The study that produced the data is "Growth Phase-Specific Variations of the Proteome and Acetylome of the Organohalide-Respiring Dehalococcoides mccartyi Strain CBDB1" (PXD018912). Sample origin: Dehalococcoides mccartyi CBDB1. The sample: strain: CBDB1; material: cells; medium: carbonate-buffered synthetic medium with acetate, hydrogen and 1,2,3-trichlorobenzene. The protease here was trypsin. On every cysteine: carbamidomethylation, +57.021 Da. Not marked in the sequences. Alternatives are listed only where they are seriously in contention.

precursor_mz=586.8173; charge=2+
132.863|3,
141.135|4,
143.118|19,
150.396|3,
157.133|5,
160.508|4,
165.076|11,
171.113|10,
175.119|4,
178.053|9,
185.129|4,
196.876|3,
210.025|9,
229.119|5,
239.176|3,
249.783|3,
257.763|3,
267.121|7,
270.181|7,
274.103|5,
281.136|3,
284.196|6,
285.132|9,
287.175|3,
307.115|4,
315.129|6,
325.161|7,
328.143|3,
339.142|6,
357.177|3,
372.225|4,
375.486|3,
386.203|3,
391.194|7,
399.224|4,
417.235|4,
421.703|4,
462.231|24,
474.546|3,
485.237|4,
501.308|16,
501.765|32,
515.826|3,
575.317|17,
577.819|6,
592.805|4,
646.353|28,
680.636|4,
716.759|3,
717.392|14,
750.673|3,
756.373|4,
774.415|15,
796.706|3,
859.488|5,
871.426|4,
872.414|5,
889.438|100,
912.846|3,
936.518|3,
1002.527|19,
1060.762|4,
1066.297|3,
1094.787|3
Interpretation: GLLN(+0.98)GAAIASER
Match probability: 99%
Competing matches: nothing close
Modified residues: deamidation on N4 | Molecular formula: C49H85N15O18 | Theoretical neutral mass: 1171.6197 Da | Precursor error: +0.3 ppm | Bonds covered: 9 of 11 | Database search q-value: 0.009 | Residues whose order the peaks leave open: G1-L2, S10-E11
Fragment assignments:
a2: 143.12
int AI-CO: 157.13
b2: 171.11
y1: 175.12
int AI: 185.13
int LN(+0.98): 229.12
b3: 284.20
int N(+0.98)GAA: 315.13
int LN(+0.98)GA: 357.18
y3: 391.19
b4: 399.22
y4: 462.23
y10²⁺: 501.77
y5: 575.32
precursor-H2O²⁺: 577.82
y6: 646.35
y7: 717.39
y8: 774.42
y9-H2O: 871.43
y9-NH3: 872.41
y9: 889.44
y10: 1002.53